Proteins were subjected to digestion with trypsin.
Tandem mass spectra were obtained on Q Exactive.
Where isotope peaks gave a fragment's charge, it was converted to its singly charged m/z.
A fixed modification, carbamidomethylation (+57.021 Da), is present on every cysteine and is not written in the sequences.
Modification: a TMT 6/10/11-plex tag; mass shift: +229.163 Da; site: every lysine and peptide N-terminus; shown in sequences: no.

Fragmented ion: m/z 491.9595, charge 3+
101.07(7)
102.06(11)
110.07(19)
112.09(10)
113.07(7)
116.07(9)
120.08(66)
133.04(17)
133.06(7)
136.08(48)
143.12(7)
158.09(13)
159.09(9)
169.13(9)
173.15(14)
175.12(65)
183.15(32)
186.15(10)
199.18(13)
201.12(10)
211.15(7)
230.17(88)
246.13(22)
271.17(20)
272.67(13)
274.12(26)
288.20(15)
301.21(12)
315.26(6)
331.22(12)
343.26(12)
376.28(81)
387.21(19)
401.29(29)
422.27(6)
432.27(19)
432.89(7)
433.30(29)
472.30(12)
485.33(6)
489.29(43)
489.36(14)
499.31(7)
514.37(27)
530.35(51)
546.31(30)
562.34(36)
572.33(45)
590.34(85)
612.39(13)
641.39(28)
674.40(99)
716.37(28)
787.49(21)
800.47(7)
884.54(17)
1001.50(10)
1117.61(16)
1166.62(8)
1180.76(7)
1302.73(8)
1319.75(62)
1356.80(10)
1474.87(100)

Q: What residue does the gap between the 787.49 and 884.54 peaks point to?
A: The distance between the peaks is 97.05, which fits the residue mass of proline (P), 97.05.

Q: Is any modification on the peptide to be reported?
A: No modifications to list.

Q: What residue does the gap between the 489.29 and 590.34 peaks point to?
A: Gap of 101.05 observed, consistent with residue mass 101.05 for threonine (T).

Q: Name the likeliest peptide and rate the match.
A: TTGTPICLLIR (confident, 99%)

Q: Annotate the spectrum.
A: 175.12 = y1+; 288.20 = y2+; 401.29 = y3+; 514.37 = y4+; 674.40 = y5+; 787.49 = y6+; 884.54 = y7+; 572.33 = y10++; 331.22 = b1+; 432.27 = b2+; 489.29 = b3+; 590.34 = b4+; 800.47 = b6+; 158.09 = y1-NH3+; 271.17 = y2-NH3+; 562.34 = a4+; 387.21 = int. ICL; 112.09 = imm R-NH3; 133.04 = imm C(cam); 230.17 = intact tag

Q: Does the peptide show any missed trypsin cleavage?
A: Zero missed sites.

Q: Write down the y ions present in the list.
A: y1, y2, y3, y4, y5, y6, y7 and y10.